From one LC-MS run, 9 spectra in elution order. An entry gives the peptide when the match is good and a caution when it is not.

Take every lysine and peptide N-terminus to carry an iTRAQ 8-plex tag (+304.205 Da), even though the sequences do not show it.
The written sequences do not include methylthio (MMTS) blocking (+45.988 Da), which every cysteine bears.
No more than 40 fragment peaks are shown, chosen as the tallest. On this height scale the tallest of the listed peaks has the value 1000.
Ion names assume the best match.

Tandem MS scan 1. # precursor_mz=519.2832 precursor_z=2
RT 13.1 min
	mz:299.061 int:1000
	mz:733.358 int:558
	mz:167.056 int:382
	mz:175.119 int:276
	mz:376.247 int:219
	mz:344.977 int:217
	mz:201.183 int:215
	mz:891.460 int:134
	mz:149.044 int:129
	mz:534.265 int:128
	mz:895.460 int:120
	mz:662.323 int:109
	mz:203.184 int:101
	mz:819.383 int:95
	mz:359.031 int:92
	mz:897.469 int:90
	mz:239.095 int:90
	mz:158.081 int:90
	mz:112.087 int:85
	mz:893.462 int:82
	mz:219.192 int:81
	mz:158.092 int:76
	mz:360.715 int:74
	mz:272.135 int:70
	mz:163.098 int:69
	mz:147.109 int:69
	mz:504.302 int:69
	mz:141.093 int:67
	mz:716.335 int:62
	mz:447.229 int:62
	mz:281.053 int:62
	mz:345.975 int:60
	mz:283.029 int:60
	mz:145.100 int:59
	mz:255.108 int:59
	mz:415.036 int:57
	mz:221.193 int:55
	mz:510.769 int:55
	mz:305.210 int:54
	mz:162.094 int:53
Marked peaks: 175.119 y1; 447.229 y4; 534.265 y5; 662.323 y6; 376.247 b1; 504.302 b2; 158.092 y1-NH3; 272.135 y2-NH3; 510.769 parent-NH3^2; 112.087 immonium R-NH3; 305.210 tag ion
Suggested sequence: AQSGTNR
Match confidence: 75%

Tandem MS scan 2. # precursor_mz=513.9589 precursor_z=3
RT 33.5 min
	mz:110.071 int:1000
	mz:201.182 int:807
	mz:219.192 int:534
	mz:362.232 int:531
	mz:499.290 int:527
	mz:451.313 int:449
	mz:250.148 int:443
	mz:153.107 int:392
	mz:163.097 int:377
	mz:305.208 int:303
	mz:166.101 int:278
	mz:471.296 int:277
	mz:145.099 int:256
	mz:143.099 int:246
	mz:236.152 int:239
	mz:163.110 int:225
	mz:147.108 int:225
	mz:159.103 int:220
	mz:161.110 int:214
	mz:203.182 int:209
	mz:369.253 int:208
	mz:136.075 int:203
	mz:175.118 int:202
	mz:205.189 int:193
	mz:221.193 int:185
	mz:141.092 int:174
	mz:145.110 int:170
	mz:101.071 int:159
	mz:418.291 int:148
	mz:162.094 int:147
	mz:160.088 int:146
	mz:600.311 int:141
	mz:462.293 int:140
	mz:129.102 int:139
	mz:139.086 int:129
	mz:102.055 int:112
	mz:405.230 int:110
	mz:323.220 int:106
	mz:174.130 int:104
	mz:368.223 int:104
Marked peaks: 451.313 y1; 600.311 y2; 362.232 b1; 499.290 b2; 250.148 b2^2; 405.230 b5-H2O^2; 471.296 a2; 101.071 immonium Q; 110.071 immonium H; 305.208 tag ion
Suggested sequence: GHIQSLCK
Match confidence: 40%

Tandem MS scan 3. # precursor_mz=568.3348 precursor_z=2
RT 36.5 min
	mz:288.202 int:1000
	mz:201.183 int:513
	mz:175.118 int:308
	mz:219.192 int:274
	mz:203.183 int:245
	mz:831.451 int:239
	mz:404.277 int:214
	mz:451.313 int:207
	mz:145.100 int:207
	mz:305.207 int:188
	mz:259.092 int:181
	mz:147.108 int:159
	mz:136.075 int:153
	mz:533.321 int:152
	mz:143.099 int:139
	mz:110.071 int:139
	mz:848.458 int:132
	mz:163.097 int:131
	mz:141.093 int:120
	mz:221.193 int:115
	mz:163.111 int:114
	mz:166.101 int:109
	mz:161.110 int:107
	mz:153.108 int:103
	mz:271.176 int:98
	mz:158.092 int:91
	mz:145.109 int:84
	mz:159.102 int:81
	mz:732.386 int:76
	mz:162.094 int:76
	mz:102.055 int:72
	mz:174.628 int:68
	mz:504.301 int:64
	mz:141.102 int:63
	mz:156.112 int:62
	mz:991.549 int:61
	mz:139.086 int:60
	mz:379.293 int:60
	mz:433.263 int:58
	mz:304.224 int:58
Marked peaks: 175.118 y1; 288.202 y2; 732.386 y6; 404.277 b1; 533.321 b2; 848.458 b5; 158.092 y1-NH3; 271.176 y2-NH3; 102.055 immonium E
Suggested sequence: VEISDLR
Match confidence: 60%

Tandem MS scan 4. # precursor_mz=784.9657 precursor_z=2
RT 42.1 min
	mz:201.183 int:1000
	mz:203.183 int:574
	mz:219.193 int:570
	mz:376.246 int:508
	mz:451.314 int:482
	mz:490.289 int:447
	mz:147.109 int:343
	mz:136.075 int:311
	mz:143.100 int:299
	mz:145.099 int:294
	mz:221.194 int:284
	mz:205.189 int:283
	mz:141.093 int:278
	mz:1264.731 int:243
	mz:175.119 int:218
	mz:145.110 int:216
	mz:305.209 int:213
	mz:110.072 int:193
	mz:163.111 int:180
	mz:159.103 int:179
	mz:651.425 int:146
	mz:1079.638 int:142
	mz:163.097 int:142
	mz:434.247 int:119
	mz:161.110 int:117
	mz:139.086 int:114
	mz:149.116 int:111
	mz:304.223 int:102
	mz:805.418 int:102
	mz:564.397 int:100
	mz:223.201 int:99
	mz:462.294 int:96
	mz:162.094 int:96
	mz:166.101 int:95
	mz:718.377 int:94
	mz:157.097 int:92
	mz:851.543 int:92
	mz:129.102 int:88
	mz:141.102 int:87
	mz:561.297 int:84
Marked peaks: 451.314 y1; 564.397 y2; 651.425 y3; 851.543 y5; 1079.638 y7; 376.246 b1; 490.289 b2; 718.377 b4; 805.418 b5; 462.294 a2; 305.209 tag ion
Suggested sequence: ANPMSLSLK
Match confidence: 95%

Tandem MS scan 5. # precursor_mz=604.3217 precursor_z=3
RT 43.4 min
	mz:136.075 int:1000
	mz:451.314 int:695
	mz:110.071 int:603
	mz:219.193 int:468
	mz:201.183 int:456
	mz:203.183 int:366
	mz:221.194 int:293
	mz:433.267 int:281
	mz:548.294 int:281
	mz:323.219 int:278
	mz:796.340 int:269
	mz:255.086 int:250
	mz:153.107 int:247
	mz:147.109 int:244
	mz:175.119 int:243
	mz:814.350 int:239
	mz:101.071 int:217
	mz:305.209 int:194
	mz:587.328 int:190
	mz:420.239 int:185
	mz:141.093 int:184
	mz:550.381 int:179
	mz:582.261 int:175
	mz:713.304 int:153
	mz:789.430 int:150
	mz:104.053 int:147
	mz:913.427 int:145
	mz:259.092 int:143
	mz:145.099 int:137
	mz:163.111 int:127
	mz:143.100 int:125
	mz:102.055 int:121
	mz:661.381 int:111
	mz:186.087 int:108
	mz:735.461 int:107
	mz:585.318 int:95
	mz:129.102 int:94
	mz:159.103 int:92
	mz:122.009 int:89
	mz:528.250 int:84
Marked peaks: 451.314 y1; 550.381 y2; 735.461 y4; 433.267 b1; 582.261 b2; 713.304 b3; 814.350 b4; 796.340 b4-H2O; 101.071 immonium Q; 104.053 immonium M; 136.075 immonium Y; 305.209 tag ion
Suggested sequence: QCMTVYGQVK
Match confidence: 98%

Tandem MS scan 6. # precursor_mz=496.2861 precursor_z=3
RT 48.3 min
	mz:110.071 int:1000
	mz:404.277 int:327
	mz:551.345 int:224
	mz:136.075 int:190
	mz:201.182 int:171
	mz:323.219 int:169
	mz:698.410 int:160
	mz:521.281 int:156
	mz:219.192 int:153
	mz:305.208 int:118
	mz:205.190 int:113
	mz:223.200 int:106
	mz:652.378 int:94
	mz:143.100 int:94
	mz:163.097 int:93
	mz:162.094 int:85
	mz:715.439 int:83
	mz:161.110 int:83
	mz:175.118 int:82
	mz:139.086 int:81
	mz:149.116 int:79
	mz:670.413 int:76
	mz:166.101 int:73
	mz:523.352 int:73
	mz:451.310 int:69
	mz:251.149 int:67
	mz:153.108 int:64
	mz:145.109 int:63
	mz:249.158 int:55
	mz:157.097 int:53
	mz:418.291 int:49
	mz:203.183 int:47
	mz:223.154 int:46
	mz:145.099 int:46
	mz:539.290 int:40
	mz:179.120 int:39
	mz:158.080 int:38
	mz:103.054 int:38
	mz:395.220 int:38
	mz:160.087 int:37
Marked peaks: no ion series assigned
Suggested sequence: unidentified

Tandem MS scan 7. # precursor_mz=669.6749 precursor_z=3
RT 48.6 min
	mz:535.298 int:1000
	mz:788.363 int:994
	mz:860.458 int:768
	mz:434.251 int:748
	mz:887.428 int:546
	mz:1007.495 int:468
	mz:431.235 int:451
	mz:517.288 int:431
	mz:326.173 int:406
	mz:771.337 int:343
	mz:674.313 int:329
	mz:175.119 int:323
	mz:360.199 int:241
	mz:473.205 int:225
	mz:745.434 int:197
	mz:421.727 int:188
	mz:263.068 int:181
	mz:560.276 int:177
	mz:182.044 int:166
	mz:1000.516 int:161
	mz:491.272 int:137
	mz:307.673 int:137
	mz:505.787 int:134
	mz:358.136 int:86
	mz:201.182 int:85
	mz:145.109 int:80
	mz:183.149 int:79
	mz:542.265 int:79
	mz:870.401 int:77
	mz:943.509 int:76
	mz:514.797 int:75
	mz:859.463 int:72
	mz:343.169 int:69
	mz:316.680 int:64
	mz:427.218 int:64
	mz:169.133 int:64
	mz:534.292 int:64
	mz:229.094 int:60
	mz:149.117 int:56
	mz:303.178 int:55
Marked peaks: no ion series assigned
Suggested sequence: not identified

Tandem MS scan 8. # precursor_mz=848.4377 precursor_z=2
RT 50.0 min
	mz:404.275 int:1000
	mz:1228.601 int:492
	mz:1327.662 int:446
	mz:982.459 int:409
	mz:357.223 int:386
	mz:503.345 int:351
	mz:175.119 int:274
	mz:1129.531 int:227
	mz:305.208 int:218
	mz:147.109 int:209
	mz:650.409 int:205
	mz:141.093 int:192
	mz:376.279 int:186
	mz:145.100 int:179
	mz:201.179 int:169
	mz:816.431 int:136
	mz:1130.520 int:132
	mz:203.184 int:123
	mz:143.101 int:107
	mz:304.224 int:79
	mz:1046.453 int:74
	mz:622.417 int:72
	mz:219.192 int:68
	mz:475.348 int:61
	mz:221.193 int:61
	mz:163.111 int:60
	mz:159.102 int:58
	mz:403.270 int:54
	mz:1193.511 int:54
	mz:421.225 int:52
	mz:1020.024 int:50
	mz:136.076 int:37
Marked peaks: 175.119 y1; 421.225 y3; 1046.453 y8; 1193.511 y9; 404.275 b1; 503.345 b2; 650.409 b3; 357.223 y3-CH4SO; 982.459 y8-CH4SO; 376.279 a1; 475.348 a2; 622.417 a3; 816.431 parent-CH4SO^2; 136.076 immonium Y; 305.208 tag ion
Suggested sequence: VVFPSYYDM[Oxidation]VR
Match confidence: 70%

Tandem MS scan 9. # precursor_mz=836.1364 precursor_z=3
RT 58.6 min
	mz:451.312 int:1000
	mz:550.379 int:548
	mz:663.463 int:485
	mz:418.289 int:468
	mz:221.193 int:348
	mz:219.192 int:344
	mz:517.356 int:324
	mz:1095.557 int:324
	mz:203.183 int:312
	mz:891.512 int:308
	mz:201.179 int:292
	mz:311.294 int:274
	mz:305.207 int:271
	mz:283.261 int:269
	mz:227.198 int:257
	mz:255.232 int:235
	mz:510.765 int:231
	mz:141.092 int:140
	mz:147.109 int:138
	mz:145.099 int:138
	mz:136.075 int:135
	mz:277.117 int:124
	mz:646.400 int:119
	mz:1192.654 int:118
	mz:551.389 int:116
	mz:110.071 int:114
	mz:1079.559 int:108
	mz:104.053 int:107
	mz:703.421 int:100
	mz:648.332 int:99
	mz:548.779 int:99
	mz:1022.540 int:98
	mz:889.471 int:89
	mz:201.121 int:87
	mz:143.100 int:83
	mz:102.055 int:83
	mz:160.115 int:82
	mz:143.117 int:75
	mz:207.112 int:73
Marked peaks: 451.312 y1; 550.379 y2; 663.463 y3; 418.289 b1; 517.356 b2; 646.400 b3; 703.421 b4; 1095.557 b8; 201.121 int. IS; 102.055 immonium E; 104.053 immonium M; 305.207 tag ion
Suggested sequence: IVEGSTM[Oxidation]GISSSFQVLVK
Match confidence: 99%

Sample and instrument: The sample analysed here came from Trichinella pseudospiralis. Excretory-secretory products of muscle larvae from three geographic isolates of Trichinella pseudospiralis (Russia, USA, Australia) were compared by iTRAQ-based quantitative proteomics. Each isolate was labelled with two iTRAQ channels, and all six were pooled, so every run holds all isolates. Recorded for this sample: material: excretory-secretory products of muscle larvae; time: muscle larva stage; isolates mixed: USA, Australia, Russia (2 channels each). The enzyme used for digestion was trypsin. The peptides were measured on Q Exactive.